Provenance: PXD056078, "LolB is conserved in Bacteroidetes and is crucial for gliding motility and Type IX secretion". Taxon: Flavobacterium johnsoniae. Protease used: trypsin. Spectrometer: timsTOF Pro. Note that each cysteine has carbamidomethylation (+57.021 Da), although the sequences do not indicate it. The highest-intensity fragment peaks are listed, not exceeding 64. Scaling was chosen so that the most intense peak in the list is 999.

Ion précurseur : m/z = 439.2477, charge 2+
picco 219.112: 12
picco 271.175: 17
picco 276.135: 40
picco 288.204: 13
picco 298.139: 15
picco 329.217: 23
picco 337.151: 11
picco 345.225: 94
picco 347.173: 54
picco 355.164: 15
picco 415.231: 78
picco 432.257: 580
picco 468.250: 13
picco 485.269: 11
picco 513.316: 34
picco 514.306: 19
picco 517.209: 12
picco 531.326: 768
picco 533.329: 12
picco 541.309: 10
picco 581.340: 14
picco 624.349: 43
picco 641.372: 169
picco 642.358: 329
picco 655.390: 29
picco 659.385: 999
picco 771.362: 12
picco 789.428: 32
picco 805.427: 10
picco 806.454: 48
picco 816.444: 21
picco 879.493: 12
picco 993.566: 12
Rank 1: AFQVSGIR
Probability correct: 99%
PTMs: none; Formula: C39H64N12O11; Explained intensity: 92%; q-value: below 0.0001; Residues the ladder does not order: I7-R8
Peak identities: b2 219.112; y2-NH3 271.175; FQ internal 276.135; y2 288.204; y3 345.225; b3 347.173; y4-NH3 415.231; y4 432.257; y5-H2O 513.316; y5 531.326; y6-H2O 641.372; y6-NH3 642.358; y6 659.385; y7-NH3 789.428; y7 806.454